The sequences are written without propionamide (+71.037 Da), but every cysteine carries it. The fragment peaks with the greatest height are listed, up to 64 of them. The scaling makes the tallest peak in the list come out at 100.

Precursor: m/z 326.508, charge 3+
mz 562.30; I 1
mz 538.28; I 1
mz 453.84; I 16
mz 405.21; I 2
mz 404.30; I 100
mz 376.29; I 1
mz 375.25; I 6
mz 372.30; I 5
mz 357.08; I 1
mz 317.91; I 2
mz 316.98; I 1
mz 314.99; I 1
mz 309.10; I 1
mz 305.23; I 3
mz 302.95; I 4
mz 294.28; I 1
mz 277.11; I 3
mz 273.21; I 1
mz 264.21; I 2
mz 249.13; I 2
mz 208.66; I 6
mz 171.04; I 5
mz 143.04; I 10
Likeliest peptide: AVM[Oxidation]DEIKR
Conf.: 99%
Calculated monoisotopic mass: 976.5012 Da
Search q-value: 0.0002
Neutral mass: 976.502 Da
Residues whose order the peaks leave open: M3-R8
Peak annotations: {"a2+": 143.04, "b2+": 171.04, "y6++": 404.30, "y7++": 453.84}

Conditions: Experimental condition: run type: fraction series; organism: Methanosaeta and Candidatus Velamenicoccus archaeovorus (enrichment culture); material: cells; medium: methanogenic medium with limonene as carbon source; extract: 10 000 S pellet (10kS cells); fraction: gel slice 04. Digested with trypsin. The fragmentation method was CID, and the measurements were made on LTQ Orbitrap Velos. Low-resolution MS/MS; allow 0.5 m/z on fragment masses.